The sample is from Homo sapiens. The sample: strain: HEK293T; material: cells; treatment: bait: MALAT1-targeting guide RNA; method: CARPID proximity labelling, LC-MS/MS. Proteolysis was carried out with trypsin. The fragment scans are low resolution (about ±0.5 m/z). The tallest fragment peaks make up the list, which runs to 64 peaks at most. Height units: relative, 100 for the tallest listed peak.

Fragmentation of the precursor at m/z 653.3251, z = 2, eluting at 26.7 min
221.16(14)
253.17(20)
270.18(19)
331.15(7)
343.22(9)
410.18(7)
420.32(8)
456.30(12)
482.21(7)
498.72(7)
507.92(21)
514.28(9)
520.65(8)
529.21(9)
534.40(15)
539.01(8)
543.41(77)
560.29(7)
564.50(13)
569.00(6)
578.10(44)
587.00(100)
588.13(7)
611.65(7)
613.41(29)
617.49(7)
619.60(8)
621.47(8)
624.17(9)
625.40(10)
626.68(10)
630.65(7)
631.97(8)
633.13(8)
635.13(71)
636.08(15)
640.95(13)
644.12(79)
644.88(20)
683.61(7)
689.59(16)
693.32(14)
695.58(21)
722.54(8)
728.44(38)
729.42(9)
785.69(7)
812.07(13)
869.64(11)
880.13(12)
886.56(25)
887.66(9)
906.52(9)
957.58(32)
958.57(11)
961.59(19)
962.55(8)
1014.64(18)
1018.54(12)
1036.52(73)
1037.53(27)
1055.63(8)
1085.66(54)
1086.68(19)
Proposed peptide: LRPFVDGTAGASD
Posterior probability: 0.99
Modified residues: none
Elemental formula: C56H88N16O20
From protein: Kinesin-like protein KIF22 (KIF22, Q14807)
Species: Homo sapiens
Neutral mass: 1304.636 Da
Termini: one end was not made by the enzyme
Order taken from the database: L1-R2, P3-F4, G7-T8
Assigned peaks: 221.16: y2, 420.32: y5, 578.10: y7, 693.32: y8, 1036.52: y11, 270.18: b2, 514.28: b4, 613.41: b5, 728.44: b6, 886.56: b8, 957.58: b9, 1014.64: b10, 507.92: b10 2+, 1085.66: b11, 543.41: b11 2+, 587.00: b12 2+, 331.15: y4-H2O, 560.29: y7-H2O, 1018.54: y11-H2O, 253.17: b2-NH3, 644.12: precursor-H2O 2+, 729.42: b6 iso1, 887.66: b8 iso1, 958.57: b9 iso1, 1037.53: y11 iso1, 1086.68: b11 iso1